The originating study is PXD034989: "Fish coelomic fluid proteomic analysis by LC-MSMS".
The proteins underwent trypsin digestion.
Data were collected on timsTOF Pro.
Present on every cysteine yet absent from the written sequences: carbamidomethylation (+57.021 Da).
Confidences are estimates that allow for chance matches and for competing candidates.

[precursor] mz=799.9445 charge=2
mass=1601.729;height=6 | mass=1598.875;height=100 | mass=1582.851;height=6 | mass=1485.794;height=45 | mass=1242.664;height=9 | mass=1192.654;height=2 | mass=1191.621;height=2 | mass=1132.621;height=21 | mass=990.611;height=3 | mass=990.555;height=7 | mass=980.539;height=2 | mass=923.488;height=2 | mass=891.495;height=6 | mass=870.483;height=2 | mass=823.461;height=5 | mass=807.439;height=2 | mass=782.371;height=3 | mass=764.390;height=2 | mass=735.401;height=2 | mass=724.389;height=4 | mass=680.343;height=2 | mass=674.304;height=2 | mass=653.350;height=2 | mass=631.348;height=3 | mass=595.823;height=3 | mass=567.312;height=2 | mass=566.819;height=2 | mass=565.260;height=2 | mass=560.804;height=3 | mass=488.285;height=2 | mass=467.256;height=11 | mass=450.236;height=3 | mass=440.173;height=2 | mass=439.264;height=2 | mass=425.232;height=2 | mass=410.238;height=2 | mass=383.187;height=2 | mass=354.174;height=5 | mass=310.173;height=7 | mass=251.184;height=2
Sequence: LPGAQPLDVVEAVYK (confidence 90%)
Modifications: none; Chemical formula: C74H119N17O22; Calculated mass: 1597.8716 Da; Error: +1.8 ppm; Protein: E1 ubiquitin-activating enzyme (LOC113094692, A0A6P6P543); Location: 679-693
Interpreted peaks: 310.173 -> y2, 354.174 -> internal PGAQ, 410.238 -> internal AQPL, 439.264 -> a5, 450.236 -> b5-NH3, 467.256 -> b5, 566.819 -> y10++, 653.350 -> internal PLDVVE, 891.495 -> b9, 990.555 -> b10, 1132.621 -> y10, 1242.664 -> y11-H2O, 1485.794 -> y14, 1598.875 -> parent